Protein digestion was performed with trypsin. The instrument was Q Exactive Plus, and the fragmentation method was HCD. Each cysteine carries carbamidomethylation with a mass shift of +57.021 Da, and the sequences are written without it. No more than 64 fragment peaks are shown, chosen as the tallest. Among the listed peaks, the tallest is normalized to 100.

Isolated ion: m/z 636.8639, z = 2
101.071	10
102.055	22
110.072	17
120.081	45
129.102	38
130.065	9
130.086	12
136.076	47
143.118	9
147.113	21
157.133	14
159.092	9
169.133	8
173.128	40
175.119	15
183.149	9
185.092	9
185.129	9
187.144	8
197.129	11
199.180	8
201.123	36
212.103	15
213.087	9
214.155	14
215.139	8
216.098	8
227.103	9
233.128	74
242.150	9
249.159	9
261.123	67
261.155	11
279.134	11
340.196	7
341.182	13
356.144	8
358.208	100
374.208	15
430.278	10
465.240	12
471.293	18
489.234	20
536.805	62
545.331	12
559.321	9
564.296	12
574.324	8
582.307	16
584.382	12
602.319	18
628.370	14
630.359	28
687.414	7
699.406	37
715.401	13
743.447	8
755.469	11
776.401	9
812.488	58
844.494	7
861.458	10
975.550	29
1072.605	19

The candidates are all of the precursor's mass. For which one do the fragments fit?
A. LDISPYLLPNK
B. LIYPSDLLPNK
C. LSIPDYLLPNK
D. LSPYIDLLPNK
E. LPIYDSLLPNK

D. Matches among the b and y ions: 6 for A, 7 for B, 8 for C, 12 for D and 6 for E.

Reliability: 99%
What each peak is:
129.102,y(1)-H2O
130.086,y(1)-NH3
136.076,imm. Y
147.113,y(1)
173.128,a(2)
185.092,internal SP
201.123,b(2)
212.103,internal PN
233.128,internal PY-CO
261.123,internal PY
261.155,y(2)
340.196,y(3)-H2O
341.182,y(3)-NH3
358.208,y(3)
374.208,internal PYI
471.293,y(4)
489.234,internal PYID
536.805,y(9)++
574.324,b(5)
584.382,y(5)
602.319,internal PYIDL
699.406,y(6)
715.401,internal PYIDLL
812.488,y(7)
975.550,y(8)
1072.605,y(9)